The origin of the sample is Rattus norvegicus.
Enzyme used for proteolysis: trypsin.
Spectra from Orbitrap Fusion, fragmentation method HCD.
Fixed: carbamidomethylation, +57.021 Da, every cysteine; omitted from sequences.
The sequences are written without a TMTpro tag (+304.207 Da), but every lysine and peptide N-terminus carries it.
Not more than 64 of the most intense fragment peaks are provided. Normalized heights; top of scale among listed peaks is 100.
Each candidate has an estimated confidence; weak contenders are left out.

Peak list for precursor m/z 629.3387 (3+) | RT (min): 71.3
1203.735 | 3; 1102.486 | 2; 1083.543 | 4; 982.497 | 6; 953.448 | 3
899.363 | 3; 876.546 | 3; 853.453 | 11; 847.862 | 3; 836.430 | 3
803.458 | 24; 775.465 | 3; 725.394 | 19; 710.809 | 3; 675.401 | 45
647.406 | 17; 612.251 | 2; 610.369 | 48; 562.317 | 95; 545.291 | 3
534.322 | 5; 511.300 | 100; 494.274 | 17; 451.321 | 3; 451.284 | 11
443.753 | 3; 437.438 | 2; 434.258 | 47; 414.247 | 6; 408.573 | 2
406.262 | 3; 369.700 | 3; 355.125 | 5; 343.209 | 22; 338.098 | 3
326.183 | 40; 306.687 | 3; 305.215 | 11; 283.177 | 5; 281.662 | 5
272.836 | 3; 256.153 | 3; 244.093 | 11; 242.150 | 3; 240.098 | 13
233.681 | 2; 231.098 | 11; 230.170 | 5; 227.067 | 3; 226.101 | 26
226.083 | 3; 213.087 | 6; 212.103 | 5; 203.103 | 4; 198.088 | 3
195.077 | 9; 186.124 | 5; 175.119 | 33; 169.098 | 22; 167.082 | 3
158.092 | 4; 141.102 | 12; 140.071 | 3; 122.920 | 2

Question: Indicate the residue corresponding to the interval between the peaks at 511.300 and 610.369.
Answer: The spacing comes out at 99.069. That corresponds to valine (V), residue mass 99.068.

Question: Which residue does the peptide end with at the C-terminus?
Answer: Arginine, R.

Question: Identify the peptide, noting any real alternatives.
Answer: EQLQTEQDVPAPAR 99%

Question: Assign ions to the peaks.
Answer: y1 = 175.119, y3 = 343.209, y4 = 414.247, y5 = 511.300, y5^2 = 256.153, y6 = 610.369, y7 = 725.394, y8 = 853.453, y9 = 982.497, y10 = 1083.543, b1 = 434.258, b2 = 562.317, b3 = 675.401, b4 = 803.458, y1-NH3 = 158.092, y3-NH3 = 326.183, y5-NH3 = 494.274, y8-NH3 = 836.430, b2-NH3 = 545.291, a1 = 406.262, a2 = 534.322, a3 = 647.406, a4 = 775.465, internal PA-CO = 141.102, internal PA = 169.098, internal TE-CO = 203.103, internal TE-H2O = 213.087, internal TE = 231.098, internal QL = 242.150, internal QD = 244.093, cleaved tag = 305.215

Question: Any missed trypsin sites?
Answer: None.

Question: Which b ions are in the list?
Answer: b1, b2, b3 and b4.

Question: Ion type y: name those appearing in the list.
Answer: y1, y3, y4, y5, y6, y7, y8, y9 and y10.